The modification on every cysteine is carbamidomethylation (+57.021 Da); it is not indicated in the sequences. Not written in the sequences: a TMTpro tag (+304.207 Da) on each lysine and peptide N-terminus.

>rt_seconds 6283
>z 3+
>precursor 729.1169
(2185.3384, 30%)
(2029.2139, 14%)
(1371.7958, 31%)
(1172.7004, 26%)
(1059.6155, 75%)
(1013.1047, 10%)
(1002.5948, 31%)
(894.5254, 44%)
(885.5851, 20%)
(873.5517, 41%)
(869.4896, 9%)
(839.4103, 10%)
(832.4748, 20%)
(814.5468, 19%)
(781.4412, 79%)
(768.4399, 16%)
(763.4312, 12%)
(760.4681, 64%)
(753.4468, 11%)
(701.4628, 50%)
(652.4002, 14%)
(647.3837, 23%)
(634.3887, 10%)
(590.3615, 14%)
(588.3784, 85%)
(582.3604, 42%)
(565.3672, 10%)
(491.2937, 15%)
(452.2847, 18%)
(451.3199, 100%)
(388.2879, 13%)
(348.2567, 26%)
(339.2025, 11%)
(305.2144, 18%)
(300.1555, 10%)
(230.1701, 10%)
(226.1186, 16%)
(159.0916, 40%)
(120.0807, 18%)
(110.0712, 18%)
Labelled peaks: y1 at 451.3199, y2 at 588.3784, b7 at 1059.6155, b4 at 760.4681, y3 at 701.4628, b5 at 873.5517, immonium W at 159.0916, b6 at 1002.5948, b10 at 1371.7958, precursor at 2185.3384, b8 at 1172.7004, b3 at 647.3837, y5 at 885.5851, y4 at 814.5468, immonium H at 110.0712, tag ion at 305.2144, b1 at 491.2937, b2 at 590.3615, LEG internal at 300.1555
Best match: WVGILEGLQAILHK
P(correct): 99%
Modified residues: only the fixed ones
Organism: Rattus norvegicus
Neutral mass: 2184.329 Da

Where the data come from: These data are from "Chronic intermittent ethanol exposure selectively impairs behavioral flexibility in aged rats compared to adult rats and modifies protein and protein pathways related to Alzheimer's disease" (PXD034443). The sample was obtained from Rattus norvegicus. Sample conditions: material: hippocampus; time: aged (70 weeks old at start); tmt mix: ethanol gavage and water gavage rats; fraction: 10. The digesting enzyme was trypsin. The data come from Q Exactive HF.